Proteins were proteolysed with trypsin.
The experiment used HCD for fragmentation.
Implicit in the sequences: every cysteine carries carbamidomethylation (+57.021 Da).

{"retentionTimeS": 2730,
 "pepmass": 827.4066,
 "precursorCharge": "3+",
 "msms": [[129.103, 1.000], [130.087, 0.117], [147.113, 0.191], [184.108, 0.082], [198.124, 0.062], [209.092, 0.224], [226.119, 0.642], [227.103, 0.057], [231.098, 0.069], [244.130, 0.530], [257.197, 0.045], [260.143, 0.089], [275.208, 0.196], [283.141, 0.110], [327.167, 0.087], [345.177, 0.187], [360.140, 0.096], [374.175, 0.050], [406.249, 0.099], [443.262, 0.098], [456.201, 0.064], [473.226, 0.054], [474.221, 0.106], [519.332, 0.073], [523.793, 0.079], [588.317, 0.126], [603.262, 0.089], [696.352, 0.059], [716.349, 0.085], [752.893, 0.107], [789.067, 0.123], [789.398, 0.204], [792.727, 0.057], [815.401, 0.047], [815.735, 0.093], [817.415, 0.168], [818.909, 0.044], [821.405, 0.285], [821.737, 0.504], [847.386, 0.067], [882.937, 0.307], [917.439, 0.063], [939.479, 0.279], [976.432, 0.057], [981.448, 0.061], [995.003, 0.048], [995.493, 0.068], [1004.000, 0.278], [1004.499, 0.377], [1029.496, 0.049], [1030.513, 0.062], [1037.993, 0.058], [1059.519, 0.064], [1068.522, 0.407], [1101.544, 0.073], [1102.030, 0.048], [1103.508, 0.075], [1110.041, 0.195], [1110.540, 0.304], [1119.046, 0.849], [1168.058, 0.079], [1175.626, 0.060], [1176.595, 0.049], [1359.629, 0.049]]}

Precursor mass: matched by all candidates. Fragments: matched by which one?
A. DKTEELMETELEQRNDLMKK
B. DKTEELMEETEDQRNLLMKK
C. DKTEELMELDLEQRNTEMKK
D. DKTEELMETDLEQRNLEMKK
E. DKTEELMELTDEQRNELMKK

Final answer: E, DKTEELMELTDEQRNELMKK. b and y ions matched to peaks: 21 for A, 21 for B, 20 for C, 22 for D and 25 for E.

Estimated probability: 99%
Fragment assignments: 129.103 (y1-H2O), 130.087 (y1-NH3), 147.113 (y1), 226.119 (b2-H2O), 227.103 (b2-NH3), 231.098 (internal TE), 244.130 (b2), 257.197 (y2-H2O), 260.143 (internal MK), 275.208 (y2), 327.167 (b3-H2O), 345.177 (b3), 360.140 (internal TEE), 374.175 (internal ELM), 406.249 (y3), 473.226 (internal TEEL), 474.221 (b4), 519.332 (y4), 523.793 (y8^2), 588.317 (y9^2), 603.262 (b5), 696.352 (y11^2), 716.349 (b6), 752.893 (y12^2), 789.067 (y19^3), 789.398 (y19^3 13C), 817.415 (y13^2), 821.405 (precursor-H2O^3), 821.737 (precursor-NH3^3), 847.386 (b7), 882.937 (y14^2), 939.479 (y15^2), 976.432 (b8), 981.448 (b16^2), 995.003 (y16-H2O^2), 995.493 (y16-NH3^2), 1004.000 (y16^2), 1004.499 (y16^2 13C), 1037.993 (b17^2), 1059.519 (y17-H2O^2), 1068.522 (y17^2), 1103.508 (b18^2), 1110.041 (y18-H2O^2), 1110.540 (y18-NH3^2), 1119.046 (y18^2), 1175.626 (y9)